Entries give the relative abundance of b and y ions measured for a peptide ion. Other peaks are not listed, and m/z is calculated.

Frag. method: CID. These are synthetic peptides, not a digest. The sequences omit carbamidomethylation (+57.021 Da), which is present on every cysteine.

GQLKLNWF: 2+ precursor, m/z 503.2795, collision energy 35
* Mz=166.086 | rel_int=539 | ann=y1
* Mz=186.087 | rel_int=230 | ann=b2
* Mz=299.171 | rel_int=150 | ann=b3
* Mz=352.166 | rel_int=240 | ann=y2
* Mz=354.197 | rel_int=60 | ann=y5^2+
* Mz=420.740 | rel_int=679 | ann=b7^2+
* Mz=427.266 | rel_int=250 | ann=b4
* Mz=466.208 | rel_int=340 | ann=y3
* Mz=540.350 | rel_int=100 | ann=b5
* Mz=579.293 | rel_int=80 | ann=y4
* Mz=654.393 | rel_int=260 | ann=b6
* Mz=707.388 | rel_int=290 | ann=y5
* Mz=820.472 | rel_int=380 | ann=y6
* Mz=840.473 | rel_int=999 | ann=b7

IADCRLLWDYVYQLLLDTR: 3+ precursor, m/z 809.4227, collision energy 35
* Mz=276.167 | rel_int=204 | ann=y2
* Mz=308.647 | rel_int=20 | ann=b5^2+
* Mz=391.194 | rel_int=194 | ann=y3
* Mz=421.731 | rel_int=31 | ann=b7^2+
* Mz=429.756 | rel_int=20 | ann=y7^2+
* Mz=460.186 | rel_int=20 | ann=b4
* Mz=504.278 | rel_int=398 | ann=y4
* Mz=511.287 | rel_int=61 | ann=y8^2+
* Mz=514.771 | rel_int=41 | ann=b8^2+
* Mz=560.822 | rel_int=31 | ann=y9^2+
* Mz=572.284 | rel_int=51 | ann=b9^2+
* Mz=616.287 | rel_int=51 | ann=b5
* Mz=617.362 | rel_int=387 | ann=y5
* Mz=642.353 | rel_int=31 | ann=y10^2+
* Mz=653.816 | rel_int=122 | ann=b10^2+
* Mz=699.867 | rel_int=92 | ann=y11^2+
* Mz=703.350 | rel_int=285 | ann=b11^2+
* Mz=729.371 | rel_int=112 | ann=b6
* Mz=730.446 | rel_int=235 | ann=y6
* Mz=784.882 | rel_int=235 | ann=b12^2+
* Mz=792.906 | rel_int=204 | ann=y12^2+
* Mz=842.455 | rel_int=92 | ann=b7
* Mz=849.448 | rel_int=357 | ann=y13^2+
* Mz=858.504 | rel_int=153 | ann=y7
* Mz=905.991 | rel_int=968 | ann=y14^2+
* Mz=961.995 | rel_int=999 | ann=b15^2+
* Mz=984.041 | rel_int=41 | ann=y15^2+
* Mz=1018.537 | rel_int=377 | ann=b16^2+
* Mz=1021.568 | rel_int=347 | ann=y8
* Mz=1028.535 | rel_int=51 | ann=b8
* Mz=1064.056 | rel_int=31 | ann=y16^2+
* Mz=1076.051 | rel_int=173 | ann=b17^2+
* Mz=1120.636 | rel_int=71 | ann=y9
* Mz=1121.570 | rel_int=112 | ann=y17^2+
* Mz=1126.575 | rel_int=194 | ann=b18^2+
* Mz=1143.562 | rel_int=41 | ann=b9
* Mz=1157.089 | rel_int=31 | ann=y18^2+
* Mz=1283.699 | rel_int=41 | ann=y10
* Mz=1306.625 | rel_int=41 | ann=b10
* Mz=1398.726 | rel_int=31 | ann=y11
* Mz=1405.693 | rel_int=71 | ann=b11
* Mz=1568.757 | rel_int=20 | ann=b12

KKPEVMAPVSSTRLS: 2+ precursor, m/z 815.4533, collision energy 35
* Mz=257.197 | rel_int=50 | ann=b2
* Mz=459.256 | rel_int=10 | ann=y9^2+
* Mz=476.283 | rel_int=20 | ann=y4
* Mz=483.293 | rel_int=20 | ann=b4
* Mz=563.315 | rel_int=40 | ann=y5
* Mz=577.816 | rel_int=20 | ann=b11^2+
* Mz=582.361 | rel_int=80 | ann=b5
* Mz=628.339 | rel_int=10 | ann=b12^2+
* Mz=650.347 | rel_int=100 | ann=y6
* Mz=687.358 | rel_int=440 | ann=y13^2+
* Mz=706.390 | rel_int=60 | ann=b13^2+
* Mz=713.401 | rel_int=90 | ann=b6
* Mz=749.415 | rel_int=80 | ann=y7
* Mz=751.406 | rel_int=869 | ann=y14^2+
* Mz=762.932 | rel_int=190 | ann=b14^2+
* Mz=784.439 | rel_int=250 | ann=b7
* Mz=846.468 | rel_int=599 | ann=y8
* Mz=917.505 | rel_int=280 | ann=y9
* Mz=980.560 | rel_int=30 | ann=b9
* Mz=1048.546 | rel_int=310 | ann=y10
* Mz=1147.614 | rel_int=170 | ann=y11
* Mz=1276.657 | rel_int=60 | ann=y12
* Mz=1373.709 | rel_int=999 | ann=y13